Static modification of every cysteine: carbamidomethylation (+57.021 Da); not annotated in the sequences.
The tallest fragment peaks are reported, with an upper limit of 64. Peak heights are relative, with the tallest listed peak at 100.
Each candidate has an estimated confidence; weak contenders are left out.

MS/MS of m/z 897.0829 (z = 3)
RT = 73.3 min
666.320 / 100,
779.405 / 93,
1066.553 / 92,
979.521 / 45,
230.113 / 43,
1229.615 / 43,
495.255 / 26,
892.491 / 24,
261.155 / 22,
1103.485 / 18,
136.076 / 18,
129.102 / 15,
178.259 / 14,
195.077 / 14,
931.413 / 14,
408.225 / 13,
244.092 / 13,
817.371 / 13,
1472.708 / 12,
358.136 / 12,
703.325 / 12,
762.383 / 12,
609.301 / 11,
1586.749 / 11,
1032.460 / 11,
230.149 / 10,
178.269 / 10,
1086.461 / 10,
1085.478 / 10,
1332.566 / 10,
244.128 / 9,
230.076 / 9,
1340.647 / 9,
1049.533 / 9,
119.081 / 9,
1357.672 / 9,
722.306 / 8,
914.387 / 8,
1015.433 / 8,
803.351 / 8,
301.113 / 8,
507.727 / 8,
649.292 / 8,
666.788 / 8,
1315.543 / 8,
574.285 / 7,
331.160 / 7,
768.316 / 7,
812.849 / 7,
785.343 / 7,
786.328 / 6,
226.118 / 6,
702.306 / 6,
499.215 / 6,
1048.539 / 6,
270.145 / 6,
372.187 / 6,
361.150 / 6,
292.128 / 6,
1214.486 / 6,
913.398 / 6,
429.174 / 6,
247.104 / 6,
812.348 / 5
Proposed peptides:
1. TQTKDENNTANDQYSSILGNSFNK, 99%
Molecular formula: C111H173N33O45; Bond coverage: 20 of 23; Taxon: Saccharomyces cerevisiae; Cleavage: one end was not made by the enzyme; Stretches of unproven order: T1-Q2, K4-D5, N23-K24
Matched peaks:
666.320 / 100 y6,
779.405 / 93 y7,
1066.553 / 92 y10,
979.521 / 45 y9,
230.113 / 43 b2,
1229.615 / 43 y11,
495.255 / 26 y4,
892.491 / 24 y8,
261.155 / 22 y2,
1103.485 / 18 ?,
136.076 / 18 Y immonium,
129.102 / 15 y1-H2O,
178.259 / 14 ?,
195.077 / 14 ?,
931.413 / 14 b8,
408.225 / 13 y3,
244.092 / 13 int EN,
817.371 / 13 b7,
1472.708 / 12 y13,
358.136 / 12 int ENN,
703.325 / 12 b6,
762.383 / 12 y7-NH3,
609.301 / 11 y5,
1586.749 / 11 y14,
1032.460 / 11 b9,
230.149 / 10 int TK,
178.269 / 10 ?,
1086.461 / 10 b10-NH3,
1085.478 / 10 b10-H2O,
1332.566 / 10 b12,
244.128 / 9 y2-NH3,
230.076 / 9 int ND,
1340.647 / 9 y12-NH3,
1049.533 / 9 y10-NH3,
119.081 / 9 ?,
1357.672 / 9 y12,
722.306 / 8 b13-NH3++,
914.387 / 8 b8-NH3,
1015.433 / 8 b9-NH3,
803.351 / 8 b14-H2O++,
301.113 / 8 int AND,
507.727 / 8 b9-H2O++,
649.292 / 8 y6-NH3,
666.788 / 8 b12++,
1315.543 / 8 b12-NH3,
574.285 / 7 b5,
331.160 / 7 b3,
768.316 / 7 ?,
812.849 / 7 b14++ iso1,
785.343 / 7 ?,
786.328 / 6 ?,
226.118 / 6 ?,
702.306 / 6 ?,
499.215 / 6 ?,
1048.539 / 6 y10-H2O,
270.145 / 6 ?,
372.187 / 6 int LGNS,
361.150 / 6 ?,
292.128 / 6 int QY,
1214.486 / 6 ?,
913.398 / 6 b8-H2O,
429.174 / 6 int ANDQ,
247.104 / 6 ?,
812.348 / 5 b14++

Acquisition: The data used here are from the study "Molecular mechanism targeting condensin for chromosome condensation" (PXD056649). The sample material stems from Saccharomyces cerevisiae. Crosslinking mass spectrometry of recombinant budding yeast proteins to map how the shugoshin Sgo1 binds the condensin subunit Ycg1. Full-length Sgo1 with the condensin holo-complex, and an Sgo1 fragment (350-590) with a Ycg1-Brn1 subcomplex, were crosslinked with BS3 or EDC and the crosslinked bands were digested and analysed. Sample details: material: recombinant full-length Sgo1 with condensin holo-complex; treatment: BS3 crosslinking; extract: gel band, GluC then trypsin digest. Proteins were proteolysed with trypsin. Note that the instrument was Orbitrap Fusion Lumos.